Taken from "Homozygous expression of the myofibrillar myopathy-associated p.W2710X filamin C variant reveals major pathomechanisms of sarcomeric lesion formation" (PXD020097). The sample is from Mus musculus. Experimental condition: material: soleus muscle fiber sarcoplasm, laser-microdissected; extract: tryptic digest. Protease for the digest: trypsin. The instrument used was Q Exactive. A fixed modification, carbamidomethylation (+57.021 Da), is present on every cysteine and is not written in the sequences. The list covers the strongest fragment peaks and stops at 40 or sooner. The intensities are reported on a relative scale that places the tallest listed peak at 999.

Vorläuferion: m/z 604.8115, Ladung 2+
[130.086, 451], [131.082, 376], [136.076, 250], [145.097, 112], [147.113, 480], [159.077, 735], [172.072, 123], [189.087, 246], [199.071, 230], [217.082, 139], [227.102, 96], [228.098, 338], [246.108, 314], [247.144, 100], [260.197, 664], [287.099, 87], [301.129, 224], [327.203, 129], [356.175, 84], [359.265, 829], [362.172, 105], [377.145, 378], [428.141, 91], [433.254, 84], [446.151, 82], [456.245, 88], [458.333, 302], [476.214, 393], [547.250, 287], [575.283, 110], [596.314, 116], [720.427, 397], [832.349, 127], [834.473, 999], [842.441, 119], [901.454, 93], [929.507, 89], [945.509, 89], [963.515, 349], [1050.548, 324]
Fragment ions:
130.086	y1-17
131.082	a2
147.113	y1
159.077	b2
189.087	int(SE-28)
199.071	int(SE-18)
217.082	int(SE)
228.098	b3-18
246.108	b3
247.144	int(FV)
260.197	y2
359.265	y3
362.172	int(DFV)
377.145	int(NDF)
446.151	int(SEND)
458.333	y4
476.214	int(NDFV)
720.427	y6
832.349	b8-18
834.473	y7
945.509	y8-18
963.515	y8
1050.548	y9
Suggested sequence: TGSENDFVVLK, near certain, 99%
Modified residues: none; Precursor mass error: -0.0 ppm; Matched intensity: 79%; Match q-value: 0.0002